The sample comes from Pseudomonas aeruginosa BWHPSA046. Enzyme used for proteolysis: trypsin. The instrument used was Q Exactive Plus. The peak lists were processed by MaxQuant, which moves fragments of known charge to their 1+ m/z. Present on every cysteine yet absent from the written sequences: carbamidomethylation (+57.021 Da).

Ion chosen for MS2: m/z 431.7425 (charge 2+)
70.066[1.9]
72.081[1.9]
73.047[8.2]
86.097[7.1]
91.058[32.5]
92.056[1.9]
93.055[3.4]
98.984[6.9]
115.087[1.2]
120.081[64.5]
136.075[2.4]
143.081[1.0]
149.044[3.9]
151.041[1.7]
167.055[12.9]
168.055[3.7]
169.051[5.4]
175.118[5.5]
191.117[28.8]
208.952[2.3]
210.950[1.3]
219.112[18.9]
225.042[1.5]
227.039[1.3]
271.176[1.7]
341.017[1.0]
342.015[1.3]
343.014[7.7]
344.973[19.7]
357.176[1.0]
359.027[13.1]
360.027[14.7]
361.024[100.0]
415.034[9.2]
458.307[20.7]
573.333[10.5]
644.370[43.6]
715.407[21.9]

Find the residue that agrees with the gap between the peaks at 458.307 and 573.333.
A gap of 115.026 fits aspartate (D), residue mass 115.027.

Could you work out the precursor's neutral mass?
861.470 Da, where the mass equals 2 times (m/z − 1.00728).

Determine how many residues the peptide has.
8 residues long.

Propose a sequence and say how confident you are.
FAADGLIR
Confidence: 99%

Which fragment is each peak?
86.097: immonium L/I | 115.087: int(AA-CO) | 120.081: immonium F | 143.081: int(AA) | 175.118: y1 | 191.117: a2 | 219.112: b2 | 271.176: y2-NH3 | 357.176: int(ADGL) | 458.307: y4 | 573.333: y5 | 644.370: y6 | 715.407: y7

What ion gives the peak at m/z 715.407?
Identity of m/z 715.407: y7 - the last 7 residues (AADGLIR), charge 1+.

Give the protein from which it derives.
Oxygen-independent coproporphyrinogen III oxidase (hemN, P77915), residues 414 to 421.